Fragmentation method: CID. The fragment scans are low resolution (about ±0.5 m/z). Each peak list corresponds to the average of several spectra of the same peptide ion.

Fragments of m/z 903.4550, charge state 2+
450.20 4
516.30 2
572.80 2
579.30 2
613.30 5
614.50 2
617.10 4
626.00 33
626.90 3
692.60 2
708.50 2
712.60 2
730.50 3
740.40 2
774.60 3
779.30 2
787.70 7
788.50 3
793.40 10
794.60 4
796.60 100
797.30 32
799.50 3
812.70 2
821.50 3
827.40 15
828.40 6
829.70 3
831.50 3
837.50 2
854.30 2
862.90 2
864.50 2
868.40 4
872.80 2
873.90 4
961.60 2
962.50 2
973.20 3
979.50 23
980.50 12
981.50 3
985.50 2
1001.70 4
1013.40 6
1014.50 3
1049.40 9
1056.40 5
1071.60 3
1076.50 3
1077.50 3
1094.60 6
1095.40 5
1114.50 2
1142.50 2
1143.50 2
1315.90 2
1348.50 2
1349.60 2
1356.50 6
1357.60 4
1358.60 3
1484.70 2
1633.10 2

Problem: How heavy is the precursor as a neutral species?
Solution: 1804.895 Da; that is (m/z − 1.00728) times 2.

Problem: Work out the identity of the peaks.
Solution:
- 450.20: y3
- 579.30: y4
- 793.40: y6
- 979.50: y8
- 1094.60: y9
- 626.00: y10++
- 796.60: y13++
- 827.40: b7
- 1013.40: b9
- 1114.50: b10
- 1356.50: b12
- 1484.70: b13
- 961.60: y8-H2O
- 962.50: y8-NH3
- 1076.50: y9-H2O
- 1348.50: y11-NH3
- 799.50: a7
- 794.60: y6 isotope
- 828.40: b7 isotope
- 980.50: y8 isotope
- 1014.50: b9 isotope
- 1095.40: y9 isotope
- 1357.60: b12 isotope

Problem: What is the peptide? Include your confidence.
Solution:
- VDLLDRDGETLEQFR (prob. 0.99)

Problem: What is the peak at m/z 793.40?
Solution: Ion y6 is the peak at m/z 793.40: the last 6 residues (TLEQFR), charge 1+.

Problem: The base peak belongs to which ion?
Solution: m/z: 796.60 | Ion: y13++ | Description: the last 13 residues (LLDRDGETLEQFR), charge 2+

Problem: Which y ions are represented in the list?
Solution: y3, y4, y6, y8, y9, y10 and y13.

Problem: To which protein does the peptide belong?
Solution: Sigma-E factor regulatory protein RseB (rseB, P0AFX9), residues 170 to 184.